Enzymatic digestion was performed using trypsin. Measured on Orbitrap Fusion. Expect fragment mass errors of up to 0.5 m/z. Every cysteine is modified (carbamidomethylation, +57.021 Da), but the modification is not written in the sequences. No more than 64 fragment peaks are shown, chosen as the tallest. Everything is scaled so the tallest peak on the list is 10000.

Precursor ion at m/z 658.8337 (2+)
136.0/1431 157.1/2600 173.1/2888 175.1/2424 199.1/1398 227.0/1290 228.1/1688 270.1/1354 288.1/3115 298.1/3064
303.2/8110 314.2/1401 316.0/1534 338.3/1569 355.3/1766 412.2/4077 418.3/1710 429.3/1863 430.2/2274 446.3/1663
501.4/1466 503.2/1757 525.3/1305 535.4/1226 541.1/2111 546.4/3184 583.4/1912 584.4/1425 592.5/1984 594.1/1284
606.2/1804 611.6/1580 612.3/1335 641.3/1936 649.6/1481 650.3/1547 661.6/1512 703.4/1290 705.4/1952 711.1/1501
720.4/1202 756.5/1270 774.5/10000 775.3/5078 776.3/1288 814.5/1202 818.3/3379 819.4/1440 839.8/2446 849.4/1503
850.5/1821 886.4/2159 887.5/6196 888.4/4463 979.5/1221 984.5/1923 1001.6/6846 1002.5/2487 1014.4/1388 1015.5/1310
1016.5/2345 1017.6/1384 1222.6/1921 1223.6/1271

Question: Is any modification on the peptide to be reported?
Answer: No.

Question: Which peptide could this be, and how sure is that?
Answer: EWNIDIKDQR
Posterior probability: 99%
Lower-ranked matches: nothing close

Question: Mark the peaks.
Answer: y1 = 175.1, y2 = 303.2, y3 = 418.3, y4 = 546.4, y6 = 774.5, y7 = 887.5, y8 = 1001.6, y8^2 = 501.4, b2 = 316.0, b3 = 430.2, b8 = 1014.4, y1-18 = 157.1, y6-18 = 756.5, y8-17 = 984.5, b2-18 = 298.1, b3-18 = 412.2, b4-18 = 525.3, a2 = 288.1, b5-17 or y5-18 = 641.3, y6 iso1 = 775.3, y7 iso1 = 888.4, y8 iso1 = 1002.5

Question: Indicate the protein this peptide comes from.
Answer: Eukaryotic translation initiation factor 3 subunit M (AT9943_LOCUS19229, A0A7G2F7U5), residues 178 to 187; the same sequence is also encoded elsewhere (other genes: 5).

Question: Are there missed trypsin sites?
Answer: Missed cleavage count: 1; located after K7.